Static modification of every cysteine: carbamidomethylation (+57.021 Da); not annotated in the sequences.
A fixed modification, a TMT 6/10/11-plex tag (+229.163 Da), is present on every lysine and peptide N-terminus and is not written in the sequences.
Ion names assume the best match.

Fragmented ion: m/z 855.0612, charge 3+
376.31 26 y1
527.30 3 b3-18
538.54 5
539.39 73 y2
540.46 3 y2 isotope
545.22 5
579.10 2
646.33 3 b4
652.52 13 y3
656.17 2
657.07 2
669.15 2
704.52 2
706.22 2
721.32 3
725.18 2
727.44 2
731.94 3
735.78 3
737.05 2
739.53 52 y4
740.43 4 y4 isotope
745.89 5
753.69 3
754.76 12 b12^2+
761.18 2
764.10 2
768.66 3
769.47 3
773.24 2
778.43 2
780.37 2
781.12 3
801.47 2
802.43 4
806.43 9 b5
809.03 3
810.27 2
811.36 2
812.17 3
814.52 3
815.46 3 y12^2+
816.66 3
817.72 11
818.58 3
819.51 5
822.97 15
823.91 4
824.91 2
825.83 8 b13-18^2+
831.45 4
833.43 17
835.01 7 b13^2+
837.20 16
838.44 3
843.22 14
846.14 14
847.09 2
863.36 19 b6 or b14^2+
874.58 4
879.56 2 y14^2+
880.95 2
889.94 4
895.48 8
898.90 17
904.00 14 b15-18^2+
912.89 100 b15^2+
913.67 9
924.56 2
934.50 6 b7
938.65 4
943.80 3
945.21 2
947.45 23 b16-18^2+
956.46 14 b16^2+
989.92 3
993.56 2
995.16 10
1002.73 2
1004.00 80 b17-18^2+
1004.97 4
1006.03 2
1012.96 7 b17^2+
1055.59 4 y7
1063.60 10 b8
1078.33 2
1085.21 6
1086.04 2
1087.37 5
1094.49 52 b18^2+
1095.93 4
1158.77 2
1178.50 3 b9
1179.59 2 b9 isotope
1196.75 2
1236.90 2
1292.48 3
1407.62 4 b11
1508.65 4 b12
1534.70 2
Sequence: EGETCGAEDNDTCGVSLYK (prob. 99%)
Mods: only the fixed ones
Formula: C99[13C]8H169N25[15N]2O41S2
Calculated mass: 2562.1620 Da
Bonds covered: 12 of 18
Protein: Fibulin-2 (Fbln2, P37889)
Organism: Mus musculus
Neutral mass: 2562.162 Da

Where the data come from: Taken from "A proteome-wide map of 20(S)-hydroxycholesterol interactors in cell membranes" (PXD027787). Source organism: Mus musculus. The sample: strain: NIH3T3; material: cell lysate; extract: biotinylated 20(S)-hydroxycholesterol probe pulldown; method: TMT6plex labelling, real-time search. Protease for the digest: trypsin. Method used for fragmentation: CID. Low-resolution MS/MS; allow 0.5 m/z on fragment masses.